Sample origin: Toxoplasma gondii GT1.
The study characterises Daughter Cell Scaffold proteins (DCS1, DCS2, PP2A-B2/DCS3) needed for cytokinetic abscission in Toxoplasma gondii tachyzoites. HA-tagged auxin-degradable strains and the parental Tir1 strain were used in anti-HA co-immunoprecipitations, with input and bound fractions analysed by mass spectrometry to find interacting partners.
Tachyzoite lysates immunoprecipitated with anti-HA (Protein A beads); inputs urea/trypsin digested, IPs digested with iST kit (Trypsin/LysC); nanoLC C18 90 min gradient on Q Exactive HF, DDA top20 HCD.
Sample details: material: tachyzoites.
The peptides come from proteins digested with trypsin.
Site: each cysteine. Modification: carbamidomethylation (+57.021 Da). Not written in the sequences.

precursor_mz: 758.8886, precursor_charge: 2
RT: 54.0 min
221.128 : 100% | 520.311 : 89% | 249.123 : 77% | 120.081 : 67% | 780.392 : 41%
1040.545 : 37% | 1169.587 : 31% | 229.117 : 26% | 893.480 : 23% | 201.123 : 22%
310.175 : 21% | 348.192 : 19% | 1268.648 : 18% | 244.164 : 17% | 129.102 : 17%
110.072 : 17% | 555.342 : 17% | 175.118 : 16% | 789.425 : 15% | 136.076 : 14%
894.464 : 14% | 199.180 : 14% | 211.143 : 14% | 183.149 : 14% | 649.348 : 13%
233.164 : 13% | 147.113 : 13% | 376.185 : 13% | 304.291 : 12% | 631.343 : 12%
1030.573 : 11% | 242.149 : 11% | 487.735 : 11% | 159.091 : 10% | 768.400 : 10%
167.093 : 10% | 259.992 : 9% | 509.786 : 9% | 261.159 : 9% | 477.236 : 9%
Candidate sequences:
1) TFVEFIMEPLYK [0.99]
PTMs: none
Precursor mass error: -3.8 ppm
Cleavages seen: 9 of 11
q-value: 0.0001
Protein match: Elongation factor 2 family protein (TGGT1_286080, S7UP08)
Precursor neutral mass: 1515.763 Da
Ions assigned: 120.081 (F immonium), 129.102 (y1-H2O), 136.076 (Y immonium), 147.113 (y1), 183.149 (int(PL-CO)), 201.123 (int(VE-CO)), 211.143 (int(PL)), 221.128 (a2), 229.117 (int(VE)), 233.164 (int(FI-CO)), 249.123 (b2), 261.159 (int(FI)), 310.175 (y2), 348.192 (b3), 376.185 (int(FVE)), 477.236 (b4), 520.311 (y4), 631.343 (y5-H2O), 649.348 (y5), 780.392 (y6), 893.480 (y7), 1040.545 (y8), 1169.587 (y9), 1268.648 (y10)